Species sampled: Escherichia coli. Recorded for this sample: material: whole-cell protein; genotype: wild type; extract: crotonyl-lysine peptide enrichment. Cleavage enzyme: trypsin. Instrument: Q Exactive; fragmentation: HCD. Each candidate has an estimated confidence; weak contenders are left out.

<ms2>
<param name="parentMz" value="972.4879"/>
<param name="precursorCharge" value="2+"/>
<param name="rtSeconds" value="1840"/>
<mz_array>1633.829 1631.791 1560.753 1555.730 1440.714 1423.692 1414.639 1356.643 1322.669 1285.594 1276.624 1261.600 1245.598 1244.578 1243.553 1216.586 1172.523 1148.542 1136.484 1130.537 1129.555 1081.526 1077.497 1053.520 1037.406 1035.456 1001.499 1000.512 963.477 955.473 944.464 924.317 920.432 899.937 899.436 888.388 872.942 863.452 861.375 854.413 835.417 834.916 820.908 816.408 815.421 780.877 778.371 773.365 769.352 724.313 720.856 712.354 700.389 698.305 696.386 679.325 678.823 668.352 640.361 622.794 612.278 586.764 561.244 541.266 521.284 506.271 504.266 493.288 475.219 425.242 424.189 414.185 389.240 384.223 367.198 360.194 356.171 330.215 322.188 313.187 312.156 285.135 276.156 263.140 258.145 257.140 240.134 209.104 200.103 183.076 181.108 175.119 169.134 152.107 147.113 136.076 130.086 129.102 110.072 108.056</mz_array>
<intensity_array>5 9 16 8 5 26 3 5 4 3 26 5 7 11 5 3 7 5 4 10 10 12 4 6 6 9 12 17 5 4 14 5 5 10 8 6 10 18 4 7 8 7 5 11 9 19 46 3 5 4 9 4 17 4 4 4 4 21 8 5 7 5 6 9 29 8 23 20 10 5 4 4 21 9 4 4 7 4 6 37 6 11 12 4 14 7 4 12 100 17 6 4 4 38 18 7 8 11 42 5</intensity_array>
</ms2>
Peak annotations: y1 (147.113); y2 (276.156); y3 (389.240); y4 (504.266); y5 (700.389); y6 (863.452); y7 (1000.512); y8 (1129.555); y9 (1276.624); y10 (1423.692); y10++ (712.354); y11 (1560.753); y11++ (780.877); y12 (1631.791); y13++ (872.942); b2 (200.103); b3 (313.187); b4 (384.223); b5 (521.284); b6 (668.352); b7 (815.421); b8 (944.464); b9 (1081.526); b9++ (541.266); b10 (1244.578); b10++ (622.794); b11 (1440.714); b11++ (720.856); b12 (1555.730); b12++ (778.371); b13++ (834.916); b14++ (899.436); y1-H2O (129.102); y1-NH3 (130.086); y2-H2O (258.145); b2-NH3 (183.076); b4-NH3 (367.198); a5 (493.288); a6 (640.361); a10 (1216.586); parent-H2O++ (963.477); internal-AH-CO (181.108); internal-AH (209.104); internal-HF-CO (257.140); internal-HF (285.135); internal-K[+68.0262]D (312.156); internal-IAH (322.188); internal-AHF (356.171); internal-YK[+68.0262] (360.194); internal-FFE (424.189); internal-K[+68.0262]DL (425.242); internal-YK[+68.0262]D (475.219); internal-HFFE (561.244); internal-HYK[+68.0262]D (612.278); immonium H (110.072); immonium Y (136.076); b13++ iso1 (835.417); b14++ iso1 (899.937)
Suggested sequence: AQIAHFFEHYK[+68.0262]DLEK (0.99)
Calculated mass: 1942.9577 Da | Precursor error: +1.8 ppm | Matched intensity: 77% | Bonds covered: 13 of 14 | Protein: Inorganic pyrophosphatase (ppa, P0A7B0) | Position in protein: 133-147 | Taxon: Escherichia coli